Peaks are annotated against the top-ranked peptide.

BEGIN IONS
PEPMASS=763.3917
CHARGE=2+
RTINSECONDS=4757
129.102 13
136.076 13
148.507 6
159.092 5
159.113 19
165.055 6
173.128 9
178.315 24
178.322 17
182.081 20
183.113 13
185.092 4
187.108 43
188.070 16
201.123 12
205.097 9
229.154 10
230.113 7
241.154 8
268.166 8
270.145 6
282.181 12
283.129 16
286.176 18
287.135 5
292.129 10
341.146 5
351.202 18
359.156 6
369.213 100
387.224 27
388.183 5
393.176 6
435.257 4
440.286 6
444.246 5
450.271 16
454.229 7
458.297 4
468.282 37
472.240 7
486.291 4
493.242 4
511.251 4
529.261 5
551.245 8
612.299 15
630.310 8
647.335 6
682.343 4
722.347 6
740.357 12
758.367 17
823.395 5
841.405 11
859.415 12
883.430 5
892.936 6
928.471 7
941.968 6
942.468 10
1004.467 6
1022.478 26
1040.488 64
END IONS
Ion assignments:
m/z 182.08: y1+ +Y
m/z 283.13: y2+ +T
m/z 682.34: y6+
m/z 1040.49: y10+
m/z 187.11: b2+ +SV
m/z 286.18: b3+ +V
m/z 387.22: b4+ +T
m/z 486.29: b5+ +V
m/z 393.18: y3-H2O+
m/z 551.25: y5-H2O+
m/z 1022.48: y10-H2O+
m/z 268.17: b3-H2O+
m/z 369.21: b4-H2O+
m/z 468.28: b5-H2O+
m/z 159.11: a2+
m/z 458.30: a5+
m/z 173.13: internal-VT-CO
m/z 183.11: internal-VT-H2O
m/z 185.09: internal-PS
m/z 201.12: internal-VT
m/z 230.11: internal-TQ
m/z 287.14: internal-GTQ
m/z 359.16: internal-PSSS
m/z 388.18: internal-GTQT
m/z 472.24: internal-PSSSL
m/z 529.26: internal-PSSSLG
m/z 136.08: Imm-Y
Plausible peptides:
1. SVVTVPSSSLGTQTY, probability 99%
Molecular formula: C66H108N16O25
Error: +1.1 ppm
Cleavages seen: 7 of 14
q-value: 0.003
Measured neutral mass: 1524.769 Da
Termini: one end was not made by the enzyme
Order taken from the database: S1-V2, P6-S9, L10-Q13

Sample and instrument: The specimen is from Homo sapiens. Sample details: method: Orbitrap Fusion Lumos, chymotrypsin digest, EThcD. The protease used was chymotrypsin. Fragmentation used: HCD.